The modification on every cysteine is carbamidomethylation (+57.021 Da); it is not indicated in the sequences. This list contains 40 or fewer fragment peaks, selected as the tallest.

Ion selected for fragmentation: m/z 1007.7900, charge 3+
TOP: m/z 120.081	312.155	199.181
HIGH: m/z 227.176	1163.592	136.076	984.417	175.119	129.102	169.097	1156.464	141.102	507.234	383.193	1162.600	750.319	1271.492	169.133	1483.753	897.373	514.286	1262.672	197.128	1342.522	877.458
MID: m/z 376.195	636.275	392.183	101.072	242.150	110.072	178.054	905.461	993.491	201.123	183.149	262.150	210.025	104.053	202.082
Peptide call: LLASEIYDILQSSNMADGDSFNEMNSR selected as M+1
Confidence: tentative, 50%
Alternatives: LLASEIYDILQSSN(deam)MADGDSFNEMNSR - doubtful, 20%; LLASEIYDILQ(deam)SSNMADGDSFNEMNSR - doubtful, 15%
Precursor neutral mass: 3020.348 Da (M+1 peak)
Assigned peaks (best match): 101.072 -> Q immonium | 104.053 -> M immonium | 120.081 -> F immonium | 136.076 -> Y immonium | 175.119 -> y1+ | 199.181 -> a2+ | 202.082 -> int(SN) | 227.176 -> b2+ | 242.150 -> int(LQ) | 262.150 -> y2+ | 376.195 -> y3+ | 392.183 -> int(IYD) | 507.234 -> y4+ | 514.286 -> b5+ | 636.275 -> y5+ | 750.319 -> y6+ | 877.458 -> a8+ | 905.461 -> b8+ | 984.417 -> y8+ | 1156.464 -> y10+ | 1271.492 -> y11+ | 1342.522 -> y12+

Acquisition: Organism(s): Homo sapiens. The sample: material: peripheral blood mononuclear cells; treatment: inflammatory stimulation plus dexamethasone; extract: nuclear proteins; method: Q Exactive LC-MS/MS. The protein sample was treated with trypsin for digestion. How were the ions fragmented? By HCD.